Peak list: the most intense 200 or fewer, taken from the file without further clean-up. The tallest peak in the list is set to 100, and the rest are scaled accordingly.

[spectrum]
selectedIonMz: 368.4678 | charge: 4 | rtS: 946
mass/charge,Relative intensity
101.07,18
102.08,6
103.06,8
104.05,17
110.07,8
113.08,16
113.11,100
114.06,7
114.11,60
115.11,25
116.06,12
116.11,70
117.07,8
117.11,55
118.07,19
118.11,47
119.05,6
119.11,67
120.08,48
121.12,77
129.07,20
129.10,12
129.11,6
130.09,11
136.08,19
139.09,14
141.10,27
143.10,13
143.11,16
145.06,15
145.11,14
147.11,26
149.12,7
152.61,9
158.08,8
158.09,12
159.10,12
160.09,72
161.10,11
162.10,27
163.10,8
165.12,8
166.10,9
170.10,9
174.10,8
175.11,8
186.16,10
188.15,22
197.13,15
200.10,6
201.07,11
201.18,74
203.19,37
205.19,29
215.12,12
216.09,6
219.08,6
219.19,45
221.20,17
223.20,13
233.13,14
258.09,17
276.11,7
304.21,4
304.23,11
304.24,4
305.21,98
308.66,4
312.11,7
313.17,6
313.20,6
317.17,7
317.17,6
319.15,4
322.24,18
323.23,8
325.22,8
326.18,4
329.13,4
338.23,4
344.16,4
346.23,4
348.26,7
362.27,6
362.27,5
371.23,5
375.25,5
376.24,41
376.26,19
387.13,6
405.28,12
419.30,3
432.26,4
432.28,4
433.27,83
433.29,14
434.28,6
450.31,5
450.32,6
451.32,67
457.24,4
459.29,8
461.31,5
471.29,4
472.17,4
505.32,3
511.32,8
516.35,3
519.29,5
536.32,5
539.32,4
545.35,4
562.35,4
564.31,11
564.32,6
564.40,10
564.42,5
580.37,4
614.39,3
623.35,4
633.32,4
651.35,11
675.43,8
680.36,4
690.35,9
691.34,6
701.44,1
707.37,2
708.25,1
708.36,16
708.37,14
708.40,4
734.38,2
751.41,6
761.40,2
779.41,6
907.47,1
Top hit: [iTRAQ8plex]-QMSGAQIK[iTRAQ8plex], probability 99%
Modified residues: an iTRAQ 8-plex tag on the N-terminus and an iTRAQ 8-plex tag on K8 | Chemical formula: C49[13C]14H111N17[15N]2O18S | Matched intensity: 42% | Backbone bonds with an ion: 6 of 7 | Stretches of unproven order: S3-G4
Ion assignments: imm. Q at 101.07, imm. M at 104.05, tag reporter at 113.11, tag reporter at 114.11, tag reporter at 115.11, tag reporter at 116.11, tag reporter at 117.11, tag reporter at 118.11, tag reporter at 119.11, tag reporter at 121.12, whole tag at 305.21, a1+ at 405.28, b1+ at 433.27, b1+ iso1 at 434.28, y1+ at 451.32, a2+ at 536.32, b2+ at 564.31, y2+ at 564.40, a3+ at 623.35, b3-H2O+ at 633.32, y3-NH3+ at 675.43, a4+ at 680.36, b4-H2O+ at 690.35, b4-NH3+ at 691.34, b4+ at 708.36, a5+ at 751.41, b5-H2O+ at 761.40, b5+ at 779.41, b6+ at 907.47

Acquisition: The sample analysed here came from Mus musculus. Experimental condition: material: cultured fibroblast cells; time: 24 h treatment; medium: DMEM with 10% fetal bovine serum; mixed in run: normal NIH-3T3 and Ras-transformed NIH-3T3 cells treated with vehicle (DMSO), geldanamycin, PU-H71 or pochoxime A. Cleaved with trypsin. MS/MS acquired on TripleTOF 5600.